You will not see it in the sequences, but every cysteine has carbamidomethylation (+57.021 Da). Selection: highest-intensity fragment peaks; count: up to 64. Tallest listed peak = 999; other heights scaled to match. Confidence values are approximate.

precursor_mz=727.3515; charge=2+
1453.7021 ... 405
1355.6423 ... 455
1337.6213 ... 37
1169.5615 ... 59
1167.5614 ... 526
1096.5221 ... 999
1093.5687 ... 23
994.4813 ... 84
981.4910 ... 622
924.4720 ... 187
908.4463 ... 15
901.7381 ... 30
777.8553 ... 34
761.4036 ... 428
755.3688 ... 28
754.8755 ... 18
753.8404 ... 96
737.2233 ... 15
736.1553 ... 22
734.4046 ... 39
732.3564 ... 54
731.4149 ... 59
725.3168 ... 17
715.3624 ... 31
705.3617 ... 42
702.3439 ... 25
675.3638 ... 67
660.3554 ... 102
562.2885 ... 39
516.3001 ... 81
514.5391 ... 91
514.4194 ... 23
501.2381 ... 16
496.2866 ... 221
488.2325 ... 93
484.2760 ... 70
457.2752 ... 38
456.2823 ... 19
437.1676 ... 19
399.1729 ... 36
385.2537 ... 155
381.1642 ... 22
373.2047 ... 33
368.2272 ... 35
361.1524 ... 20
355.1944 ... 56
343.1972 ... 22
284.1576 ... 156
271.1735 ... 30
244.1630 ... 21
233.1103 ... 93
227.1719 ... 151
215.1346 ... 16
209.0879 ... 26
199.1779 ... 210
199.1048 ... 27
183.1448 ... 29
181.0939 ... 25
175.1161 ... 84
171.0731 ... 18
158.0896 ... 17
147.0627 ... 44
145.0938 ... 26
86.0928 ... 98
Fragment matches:
y2 +PK: 244.16
y7: 732.36
y9 +YV: 994.48
y10 +V: 1093.57
b4: 361.15
y3-NH3: 284.16
parent: 1453.70
Sequence: TGMAVYVNTSEGPK
Match probability: 90%
Lower-ranked matches: none close
PTMs: none; Chemical formula: C62H100N16O22S; Calculated mass: 1452.6919 Da; Share of listed intensity explained: 11%; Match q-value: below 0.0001; From protein: Translation initiation factor IF-2 (CPM_1340, A0A1N5VDE8); Location: 258-271; Residues the ladder does not order: T1-A4, Y6-V7, N8-G12, P13-K14

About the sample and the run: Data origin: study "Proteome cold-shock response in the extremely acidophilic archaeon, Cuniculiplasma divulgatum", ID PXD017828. Sampled organism(s): Cuniculiplasma divulgatum. Sample details: strain: S5 (JCM 30642T); material: cells; medium: modified DSMZ medium 88. The peptides come from proteins digested with trypsin.